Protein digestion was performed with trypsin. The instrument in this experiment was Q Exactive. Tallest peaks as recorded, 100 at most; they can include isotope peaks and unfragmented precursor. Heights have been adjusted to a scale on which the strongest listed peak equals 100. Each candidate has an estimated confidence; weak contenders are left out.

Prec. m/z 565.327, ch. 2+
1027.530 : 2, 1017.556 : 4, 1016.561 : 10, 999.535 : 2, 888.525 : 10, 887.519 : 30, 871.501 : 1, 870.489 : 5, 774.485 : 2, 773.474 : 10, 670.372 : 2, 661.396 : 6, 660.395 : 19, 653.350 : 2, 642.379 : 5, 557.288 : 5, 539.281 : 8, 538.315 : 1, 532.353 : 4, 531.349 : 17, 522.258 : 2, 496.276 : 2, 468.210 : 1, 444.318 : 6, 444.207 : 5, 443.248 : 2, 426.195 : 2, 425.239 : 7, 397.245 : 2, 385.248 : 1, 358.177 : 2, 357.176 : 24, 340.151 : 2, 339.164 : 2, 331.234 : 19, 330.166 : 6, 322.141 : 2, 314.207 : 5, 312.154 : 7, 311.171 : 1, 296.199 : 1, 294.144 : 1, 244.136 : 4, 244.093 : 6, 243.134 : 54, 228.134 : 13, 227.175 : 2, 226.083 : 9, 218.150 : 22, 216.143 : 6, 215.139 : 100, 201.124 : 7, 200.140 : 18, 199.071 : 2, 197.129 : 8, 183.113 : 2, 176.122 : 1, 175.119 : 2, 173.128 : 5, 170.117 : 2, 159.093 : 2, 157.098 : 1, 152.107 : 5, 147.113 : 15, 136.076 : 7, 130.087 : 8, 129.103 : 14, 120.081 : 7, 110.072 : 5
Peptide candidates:
#1 IENLESLLAK [secure, 99%]
Molecular formula: C50H88N12O17
Calculated mass: 1128.6390 Da
Explained intensity: 83%
Cleavages seen: 9 of 9
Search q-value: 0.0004
Stretches of unproven order: none
Peak identities: 215.14: a(2); 243.13: b(2); 887.52: y(8); 357.18: b(3); 218.15: y(2); 660.40: y(6); 331.23: y(3); 200.14: y(2)-H2O; 531.35: y(5); 147.11: y(1); 129.10: y(1)-H2O; 228.13: internal NL; 1016.56: y(9); 773.47: y(7); 888.53: y(8)+i; 226.08: internal EN-H2O; 130.09: y(1)-NH3; 201.12: y(2)-NH3; 312.15: internal LES-H2O; 661.40: y(6)+i; 244.09: internal EN; 330.17: internal LES; 216.14: a(2)+i; 444.32: y(4); 642.38: y(6)-H2O; 444.21: internal NLES; 870.49: y(8)-NH3; 314.21: y(3)-NH3; 1017.56: y(9)+i; 532.35: y(5)+i; 244.14: b(2)+i; 443.25: internal LESL; 340.15: b(3)-NH3; 999.54: y(9)-NH3; 339.16: b(3)-H2O; 227.18: internal LL; 358.18: b(3)+i